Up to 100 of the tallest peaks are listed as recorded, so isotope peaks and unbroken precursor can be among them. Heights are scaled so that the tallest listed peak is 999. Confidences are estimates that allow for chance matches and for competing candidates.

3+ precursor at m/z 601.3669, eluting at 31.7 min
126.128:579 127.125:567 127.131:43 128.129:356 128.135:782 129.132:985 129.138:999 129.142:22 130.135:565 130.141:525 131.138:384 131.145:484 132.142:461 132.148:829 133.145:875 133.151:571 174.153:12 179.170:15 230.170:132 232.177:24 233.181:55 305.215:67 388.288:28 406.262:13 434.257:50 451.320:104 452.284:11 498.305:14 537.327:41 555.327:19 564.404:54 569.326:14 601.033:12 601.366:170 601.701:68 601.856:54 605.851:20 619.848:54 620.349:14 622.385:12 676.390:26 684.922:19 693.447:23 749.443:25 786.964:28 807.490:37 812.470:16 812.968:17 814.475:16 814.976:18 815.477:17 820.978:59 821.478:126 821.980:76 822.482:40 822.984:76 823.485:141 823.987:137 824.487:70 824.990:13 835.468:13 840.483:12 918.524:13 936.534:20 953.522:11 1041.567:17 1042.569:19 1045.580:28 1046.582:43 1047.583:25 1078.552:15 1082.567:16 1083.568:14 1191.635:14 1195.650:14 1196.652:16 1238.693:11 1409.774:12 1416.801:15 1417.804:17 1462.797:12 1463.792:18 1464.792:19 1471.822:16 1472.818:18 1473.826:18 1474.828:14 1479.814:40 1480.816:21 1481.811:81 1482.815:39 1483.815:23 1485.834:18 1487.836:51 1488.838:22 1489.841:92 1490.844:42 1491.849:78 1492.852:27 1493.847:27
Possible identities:
1. [+304.2071]-EK[+304.2071]ENELK[+304.2071]	90%
2. [+304.2071]-EK[+304.2071]ENEIK[+304.2071]	10%
PTMs: a TMTpro tag on the N-terminus, a TMTpro tag on K2 and a TMTpro tag on K7
Formula: C61[13C]21H139N13[15N]6O24
Precursor mass error: +1.2 ppm
Bonds covered: 6 of 6
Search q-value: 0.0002
Residues the ladder does not order: none
What each peak is under the best match: reporter (126.128) | reporter (127.125) | reporter (127.131) | reporter (128.129) | reporter (128.135) | reporter (129.132) | reporter (129.138) | reporter (129.142) | reporter (130.135) | reporter (130.141) | reporter (131.138) | reporter (131.145) | reporter (132.142) | reporter (132.148) | reporter (133.145) | reporter (133.151) | whole tag (305.215) | a_1 (406.262) | b_1 (434.257) | y_1 (451.320) | b_3²⁺ (498.305) | b_4²⁺ (555.327) | y_2 (564.404) | precursor³⁺ (601.366) | precursor³⁺ 13C (601.701) | b_5²⁺ (619.848) | b_5²⁺ 13C (620.349) | b_6²⁺ (676.390) | y_6²⁺ (684.922) | y_3 (693.447) | y_4 (807.490) | y_5-H2O (918.524) | y_5 (936.534) | b_5 (1238.693)

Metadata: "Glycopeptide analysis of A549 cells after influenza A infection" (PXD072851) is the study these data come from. Host proteins cross-linked to influenza A haemagglutinin were knocked down by siRNA in A549 cells, and the effect on the host proteome and on haemagglutinin glycosylation after infection was measured. Full proteome and glycopeptide-enriched samples were TMT-labelled, pooled and pre-fractionated before LC-MS/MS; these runs are full-proteome fractions of one TMT set. Sample conditions: organism: Homo sapiens; influenza A virus; strain: A549; material: cells; fraction: F13. Digestion protease: trypsin. Fragmentation by HCD.